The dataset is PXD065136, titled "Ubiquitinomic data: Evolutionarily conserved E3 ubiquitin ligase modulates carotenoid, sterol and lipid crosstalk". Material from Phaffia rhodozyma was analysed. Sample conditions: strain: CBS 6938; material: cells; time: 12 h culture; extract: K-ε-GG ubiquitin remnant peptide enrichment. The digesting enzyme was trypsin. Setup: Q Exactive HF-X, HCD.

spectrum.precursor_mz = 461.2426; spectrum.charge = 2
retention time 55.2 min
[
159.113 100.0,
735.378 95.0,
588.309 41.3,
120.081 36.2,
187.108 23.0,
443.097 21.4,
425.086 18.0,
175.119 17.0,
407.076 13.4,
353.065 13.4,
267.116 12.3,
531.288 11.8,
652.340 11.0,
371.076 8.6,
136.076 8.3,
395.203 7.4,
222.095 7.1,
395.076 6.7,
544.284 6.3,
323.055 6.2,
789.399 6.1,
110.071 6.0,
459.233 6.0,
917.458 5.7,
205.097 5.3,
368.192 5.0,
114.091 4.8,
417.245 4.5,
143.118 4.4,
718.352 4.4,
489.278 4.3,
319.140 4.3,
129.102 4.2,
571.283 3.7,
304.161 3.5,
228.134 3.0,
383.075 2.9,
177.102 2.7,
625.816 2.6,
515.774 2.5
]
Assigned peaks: a2 (159.11); y6 (735.38); y5 (588.31); imm F (120.08); b2 (187.11); y1 (175.12); y4 (531.29); int FG (205.10); y6++ (368.19); y3 (417.25); y6-NH3 (718.35); int FGN (319.14); y5-NH3 (571.28); y2 (304.16); int NL (228.13); int FG-CO (177.10)
Sequences that fit:
  SVFGNLER, probability 99%
Modified residues: none | Chemical formula: C40H64N12O13 | Cleavages seen: 6 of 7 | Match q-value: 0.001 | Protein: Short-chain dehydrogenase (A0A0F7SEF7) | Protein positions: 89-96 | Organism: Phaffia rhodozyma